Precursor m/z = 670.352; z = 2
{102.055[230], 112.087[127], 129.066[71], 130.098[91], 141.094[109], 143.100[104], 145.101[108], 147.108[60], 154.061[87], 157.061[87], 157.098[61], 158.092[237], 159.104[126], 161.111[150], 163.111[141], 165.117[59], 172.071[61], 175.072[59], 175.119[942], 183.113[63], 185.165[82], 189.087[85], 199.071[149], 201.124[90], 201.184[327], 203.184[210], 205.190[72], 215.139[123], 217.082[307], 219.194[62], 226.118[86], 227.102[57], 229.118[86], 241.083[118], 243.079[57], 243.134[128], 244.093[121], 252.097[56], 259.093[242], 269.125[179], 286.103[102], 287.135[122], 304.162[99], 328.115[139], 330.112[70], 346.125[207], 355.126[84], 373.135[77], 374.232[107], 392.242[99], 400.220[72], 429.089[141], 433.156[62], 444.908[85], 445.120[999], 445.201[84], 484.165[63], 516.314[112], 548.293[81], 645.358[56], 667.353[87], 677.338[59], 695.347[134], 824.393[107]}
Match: [iTRAQ8plex]-SSSEEVLER
Confidence in the match: 99%
Runners-up: none
Observed mass: 1338.689 Da | Stretches of unproven order: S2-E4, V6-L7
Marked peaks:
* 102.055 = imm(E)
* 112.087 = imm(R-NH3)
* 158.092 = y1-NH3
* 175.119 = y1
* 287.135 = y2-NH3
* 304.162 = y2
* 328.115 = SEE-H2O internal
* 346.125 = SEE internal
* 392.242 = b1
* 400.220 = y3-NH3
* 433.156 = SSEE internal
* 516.314 = y4
* 548.293 = b3-H2O
* 645.358 = y5
* 667.353 = a4
* 677.338 = b4-H2O
* 695.347 = b4
* 824.393 = b5

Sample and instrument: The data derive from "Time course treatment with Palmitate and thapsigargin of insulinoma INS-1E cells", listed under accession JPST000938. The analysed material came from Rattus rattus. The sample was digested using trypsin. Fragmentation was carried out by HCD, with LTQ Orbitrap Velos as the instrument.